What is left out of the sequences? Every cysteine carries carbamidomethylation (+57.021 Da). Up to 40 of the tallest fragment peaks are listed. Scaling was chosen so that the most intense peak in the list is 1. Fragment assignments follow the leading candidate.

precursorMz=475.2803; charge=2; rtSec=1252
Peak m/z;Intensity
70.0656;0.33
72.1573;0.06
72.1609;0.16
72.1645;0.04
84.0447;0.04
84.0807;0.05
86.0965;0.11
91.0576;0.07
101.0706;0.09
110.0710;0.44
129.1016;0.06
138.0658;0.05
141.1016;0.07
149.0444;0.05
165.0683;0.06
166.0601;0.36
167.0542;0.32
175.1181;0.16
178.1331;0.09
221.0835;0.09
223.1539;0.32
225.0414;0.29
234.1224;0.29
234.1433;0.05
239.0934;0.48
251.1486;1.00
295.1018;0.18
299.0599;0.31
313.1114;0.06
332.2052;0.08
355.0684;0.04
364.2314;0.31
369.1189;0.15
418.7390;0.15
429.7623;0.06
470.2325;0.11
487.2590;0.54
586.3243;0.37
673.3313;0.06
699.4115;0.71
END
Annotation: 175.12 y1; 487.26 y4; 586.32 y5; 699.41 y6; 418.74 y7++; 251.15 b2; 364.23 b3; 470.23 y4-NH3; 223.15 a2; 70.07 P immonium; 84.04 Q-NH3 immonium; 86.10 L/I immonium; 101.07 Q immonium; 110.07 H immonium
Best hit: LHLVPSQR (near certain)
Calculated mass: 948.5505 Da
Precursor mass error: -4.7 ppm
Matched intensity: 57%
Backbone bonds with an ion: 5 of 7
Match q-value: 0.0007
Protein match: Transcriptional regulator, AbrB family (NITMOv2_4304, A0A0K2GIC0)
Protein positions: 22-29
Species: Nitrospira moscoviensis
Stretches of unproven order: P5-Q7

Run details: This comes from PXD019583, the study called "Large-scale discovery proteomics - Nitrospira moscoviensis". The origin of the sample is Nitrospira moscoviensis. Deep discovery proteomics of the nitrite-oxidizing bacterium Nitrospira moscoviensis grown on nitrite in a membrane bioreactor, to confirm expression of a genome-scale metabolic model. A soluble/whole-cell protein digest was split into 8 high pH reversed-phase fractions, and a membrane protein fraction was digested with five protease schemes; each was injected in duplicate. Sample details: run type: fraction series; strain: M-1; genome: NZ_CP011801.1; material: cells; medium: NOB mineral salts medium with nitrite; setting: membrane bioreactor, steady state; extract: soluble protein fraction, high pH reversed-phase fractionated; fraction: high pH fraction 5. The proteins underwent trypsin digestion. Acquisition was done on Q Exactive.